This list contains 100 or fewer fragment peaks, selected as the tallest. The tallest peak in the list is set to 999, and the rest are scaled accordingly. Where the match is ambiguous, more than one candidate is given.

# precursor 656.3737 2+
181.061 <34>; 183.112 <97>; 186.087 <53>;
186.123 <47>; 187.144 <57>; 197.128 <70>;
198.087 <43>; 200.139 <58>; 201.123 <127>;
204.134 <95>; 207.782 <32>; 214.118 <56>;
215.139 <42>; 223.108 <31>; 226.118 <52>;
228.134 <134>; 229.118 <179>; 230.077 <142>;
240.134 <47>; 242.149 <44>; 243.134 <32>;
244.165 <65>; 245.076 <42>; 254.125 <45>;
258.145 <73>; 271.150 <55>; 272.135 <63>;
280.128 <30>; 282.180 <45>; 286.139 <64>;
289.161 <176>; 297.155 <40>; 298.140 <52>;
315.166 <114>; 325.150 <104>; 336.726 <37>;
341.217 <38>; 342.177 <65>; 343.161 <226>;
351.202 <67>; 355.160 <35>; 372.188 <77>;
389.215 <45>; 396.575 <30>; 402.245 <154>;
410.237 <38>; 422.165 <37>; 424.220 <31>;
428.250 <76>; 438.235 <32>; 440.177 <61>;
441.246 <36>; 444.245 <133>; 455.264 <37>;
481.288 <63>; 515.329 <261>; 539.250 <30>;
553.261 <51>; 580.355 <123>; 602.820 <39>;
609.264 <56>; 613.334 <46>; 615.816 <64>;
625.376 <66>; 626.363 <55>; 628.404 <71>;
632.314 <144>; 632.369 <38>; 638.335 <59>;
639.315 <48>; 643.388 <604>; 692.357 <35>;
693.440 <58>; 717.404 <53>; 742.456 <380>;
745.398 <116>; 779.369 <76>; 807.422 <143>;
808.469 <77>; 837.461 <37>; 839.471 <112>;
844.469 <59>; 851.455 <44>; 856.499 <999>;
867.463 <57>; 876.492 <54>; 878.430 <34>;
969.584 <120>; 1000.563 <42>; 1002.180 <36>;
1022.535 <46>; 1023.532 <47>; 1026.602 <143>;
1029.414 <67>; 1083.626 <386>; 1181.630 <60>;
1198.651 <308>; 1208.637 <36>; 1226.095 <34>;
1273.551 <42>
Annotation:
289.161 → y2 +NR
402.245 → y3 +I
515.329 → y4 +L
643.388 → y5 +Q
742.456 → y6 +V
856.499 → y7 +N
969.584 → y8 +I
1026.602 → y9 +G
1083.626 → y10 +G
1198.651 → y11 +D
229.118 → b2 +LD
286.139 → b3 +G
343.161 → b4 +G
272.135 → y2-NH3
626.363 → y5-NH3
839.471 → y7-NH3
1181.630 → y11-NH3
325.150 → b4-H2O
438.235 → b5-H2O
553.261 → b6-NH3
201.123 → a2
258.145 → a3
315.166 → a4
186.123 → NV-CO internal
200.139 → IN-CO internal
214.118 → NV internal
228.134 → IN internal
230.077 → DGG internal
242.149 → QL internal
341.217 → VQL internal
342.177 → NVQ internal
455.264 → INVQ internal
Sequence: LDGGINVQLINR (prob. 99%)
PTMs: none; Elemental formula: C56H98N18O18; Monoisotopic mass: 1310.7306 Da; Cleavages seen: 10 of 11; Protein match: LPS export ABC transporter periplasmic protein LptC (CT0253, Q8KFR9); Taxon: Chlorobaculum tepidum
Apparently also in the isolation window: NRPLVLDKGDDDEFFGK [z=3] - y2 204.134, b2 271.150, y3 351.202, b4 481.288, b5 580.355, b6 693.440, b7 808.469, y9 1029.414

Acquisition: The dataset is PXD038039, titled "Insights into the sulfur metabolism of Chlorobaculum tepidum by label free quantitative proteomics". Sample source (organism): Chlorobaculum tepidum TLS. Sample conditions: material: whole cell lysate; time: 40 hours post incubation. The enzyme used for digestion was trypsin. The fragmentation method was HCD.